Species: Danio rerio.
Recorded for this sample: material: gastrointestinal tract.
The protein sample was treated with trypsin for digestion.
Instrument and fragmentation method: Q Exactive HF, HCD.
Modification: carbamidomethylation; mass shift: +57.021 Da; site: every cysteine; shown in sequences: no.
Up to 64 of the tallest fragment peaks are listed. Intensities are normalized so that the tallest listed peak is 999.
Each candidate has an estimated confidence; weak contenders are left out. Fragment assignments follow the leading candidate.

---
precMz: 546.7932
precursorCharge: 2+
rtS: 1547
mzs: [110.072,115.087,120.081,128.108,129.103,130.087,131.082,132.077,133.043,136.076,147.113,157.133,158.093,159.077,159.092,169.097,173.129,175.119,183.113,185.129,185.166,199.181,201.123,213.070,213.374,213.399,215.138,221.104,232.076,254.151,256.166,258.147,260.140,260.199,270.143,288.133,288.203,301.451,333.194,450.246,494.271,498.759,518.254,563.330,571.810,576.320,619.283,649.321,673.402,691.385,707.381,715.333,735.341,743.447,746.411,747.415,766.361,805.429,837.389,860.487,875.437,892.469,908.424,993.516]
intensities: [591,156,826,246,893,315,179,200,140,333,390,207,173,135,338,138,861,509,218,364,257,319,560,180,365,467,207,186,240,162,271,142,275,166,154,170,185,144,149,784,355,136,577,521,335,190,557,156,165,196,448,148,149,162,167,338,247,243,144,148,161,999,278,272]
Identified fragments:
mz,ion
175.119,y1
450.246,y4
563.330,y5
691.385,y6
805.429,y7
892.469,y8
993.516,y9
201.123,b2
158.093,y1-NH3
875.437,y8-NH3
183.113,b2-H2O
270.143,b3-H2O
173.129,a2
120.081,imm. F
Leading candidate: VTSNQLGFAR
Confidence: 99%
Mods: none
Precursor mass error: -0.5 ppm
Protein's organism: Danio rerio
Neutral mass: 1091.572 Da
Order not shown by the fragments: G7-A9